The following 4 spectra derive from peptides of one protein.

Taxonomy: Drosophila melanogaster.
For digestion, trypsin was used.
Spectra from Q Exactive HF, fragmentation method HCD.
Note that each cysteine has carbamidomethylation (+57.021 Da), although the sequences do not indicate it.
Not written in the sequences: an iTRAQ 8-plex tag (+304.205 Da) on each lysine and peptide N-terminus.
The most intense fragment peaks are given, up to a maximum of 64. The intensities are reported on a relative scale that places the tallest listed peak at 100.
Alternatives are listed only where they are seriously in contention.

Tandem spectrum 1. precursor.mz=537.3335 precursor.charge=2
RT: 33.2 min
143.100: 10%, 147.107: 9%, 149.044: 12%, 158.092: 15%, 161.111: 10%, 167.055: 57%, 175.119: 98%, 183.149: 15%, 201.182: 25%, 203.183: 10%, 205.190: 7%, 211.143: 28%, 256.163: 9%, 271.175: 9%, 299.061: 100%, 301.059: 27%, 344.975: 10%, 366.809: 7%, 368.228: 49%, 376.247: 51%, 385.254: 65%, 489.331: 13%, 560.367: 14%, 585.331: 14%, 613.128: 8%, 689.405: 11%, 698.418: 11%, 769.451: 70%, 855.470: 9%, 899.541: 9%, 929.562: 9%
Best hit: ALAEPLR (99%)
Assigned peaks:
- y1-NH3, 158.09
- y1, 175.12
- internal PL-CO, 183.15
- internal PL, 211.14
- y2-NH3, 271.18
- y3-NH3, 368.23
- b1, 376.25
- y3, 385.25
- b2, 489.33
- b3, 560.37
- y5, 585.33
- b4, 689.41
- y6, 698.42
- b6, 899.54

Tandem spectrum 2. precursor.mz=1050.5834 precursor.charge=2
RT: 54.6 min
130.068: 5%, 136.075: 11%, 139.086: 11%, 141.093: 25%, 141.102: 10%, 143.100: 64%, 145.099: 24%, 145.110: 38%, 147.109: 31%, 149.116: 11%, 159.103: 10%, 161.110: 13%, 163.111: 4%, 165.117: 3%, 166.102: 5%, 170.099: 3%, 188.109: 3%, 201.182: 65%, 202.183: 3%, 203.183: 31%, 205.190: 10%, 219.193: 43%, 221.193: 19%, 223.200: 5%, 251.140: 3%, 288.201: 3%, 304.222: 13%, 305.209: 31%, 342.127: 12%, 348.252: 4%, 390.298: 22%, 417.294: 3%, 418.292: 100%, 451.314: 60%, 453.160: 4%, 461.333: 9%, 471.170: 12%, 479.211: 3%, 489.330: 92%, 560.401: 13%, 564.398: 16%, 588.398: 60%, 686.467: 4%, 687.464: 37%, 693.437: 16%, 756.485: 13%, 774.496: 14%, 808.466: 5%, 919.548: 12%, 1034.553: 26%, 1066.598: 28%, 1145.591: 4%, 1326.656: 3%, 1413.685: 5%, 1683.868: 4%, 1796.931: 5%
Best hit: IAVVSYEPEDEIK (99%)
Assigned peaks:
- Y immonium, 136.08
- intact tag, 305.21
- internal PED, 342.13
- a1, 390.30
- b1, 418.29
- y1, 451.31
- a2, 461.33
- internal EPED, 471.17
- internal VSYE, 479.21
- b2, 489.33
- a3, 560.40
- y2, 564.40
- b3, 588.40
- b4, 687.46
- y3, 693.44
- b5-H2O, 756.49
- b5, 774.50
- y4, 808.47
- b6-H2O, 919.55
- y6, 1034.55
- b7, 1066.60
- y7-H2O, 1145.59
- y8, 1326.66
- y9, 1413.69

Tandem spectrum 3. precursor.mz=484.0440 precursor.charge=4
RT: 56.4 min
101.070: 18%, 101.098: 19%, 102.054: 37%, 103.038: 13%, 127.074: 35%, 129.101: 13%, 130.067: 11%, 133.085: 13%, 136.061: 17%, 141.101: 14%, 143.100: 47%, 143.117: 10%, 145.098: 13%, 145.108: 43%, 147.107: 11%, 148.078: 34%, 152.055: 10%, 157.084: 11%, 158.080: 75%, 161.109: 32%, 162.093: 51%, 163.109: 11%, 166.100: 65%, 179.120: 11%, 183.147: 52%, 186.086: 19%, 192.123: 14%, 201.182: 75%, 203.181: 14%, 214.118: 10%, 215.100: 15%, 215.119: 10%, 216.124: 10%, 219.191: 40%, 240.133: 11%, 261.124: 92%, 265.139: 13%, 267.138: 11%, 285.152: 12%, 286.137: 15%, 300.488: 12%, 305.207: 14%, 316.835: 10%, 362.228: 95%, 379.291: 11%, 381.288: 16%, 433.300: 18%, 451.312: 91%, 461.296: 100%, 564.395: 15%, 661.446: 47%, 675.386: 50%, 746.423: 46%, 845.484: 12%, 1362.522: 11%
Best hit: GVVDAVNALEPIK (99%)
Assigned peaks:
- E immonium, 102.05
- internal AVN, 285.15
- internal VDA, 286.14
- intact tag, 305.21
- b1, 362.23
- a2, 433.30
- y1, 451.31
- b2, 461.30
- y2, 564.40
- y3, 661.45
- b4, 675.39
- b5, 746.42
- b6, 845.48

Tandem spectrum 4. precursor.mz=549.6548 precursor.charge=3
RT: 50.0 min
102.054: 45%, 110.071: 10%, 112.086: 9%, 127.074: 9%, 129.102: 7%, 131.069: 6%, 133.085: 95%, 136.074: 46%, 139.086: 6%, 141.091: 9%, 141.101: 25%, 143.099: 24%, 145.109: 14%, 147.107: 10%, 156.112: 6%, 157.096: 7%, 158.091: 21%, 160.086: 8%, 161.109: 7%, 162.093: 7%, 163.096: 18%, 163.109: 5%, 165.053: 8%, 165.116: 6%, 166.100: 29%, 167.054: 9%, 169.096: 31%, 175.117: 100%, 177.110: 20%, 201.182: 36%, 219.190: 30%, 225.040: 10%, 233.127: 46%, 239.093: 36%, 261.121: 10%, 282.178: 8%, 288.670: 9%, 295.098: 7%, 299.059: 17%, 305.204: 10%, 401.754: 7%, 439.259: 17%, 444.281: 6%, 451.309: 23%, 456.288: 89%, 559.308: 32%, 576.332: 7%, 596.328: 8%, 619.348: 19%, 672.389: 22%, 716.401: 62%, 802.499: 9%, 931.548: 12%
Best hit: RDLLEPYPALR (99%)
Assigned peaks:
- E immonium, 102.05
- R-NH3 immonium, 112.09
- Y immonium, 136.07
- internal PA-CO, 141.10
- y1-NH3, 158.09
- internal PA, 169.10
- y1, 175.12
- internal PY-CO, 233.13
- internal PY, 261.12
- internal PAL, 282.18
- b2^2, 288.67
- b4^2, 401.75
- y4-NH3, 439.26
- y4, 456.29
- b2-NH3, 559.31
- b2, 576.33
- b7^2, 596.33
- y5, 619.35
- b3-NH3, 672.39
- y6, 716.40
- b4, 802.50
- b5, 931.55

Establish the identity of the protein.
Glutathione S-transferase S1 (GstS1, P41043).

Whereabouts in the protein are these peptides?
ALAEPLR (59-65), IAVVSYEPEDEIK (148-160), RDLLEPYPALR (215-225), GVVDAVNALEPIK (226-238).

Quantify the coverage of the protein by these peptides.
Residue count: 44 covered of 249 total (18%).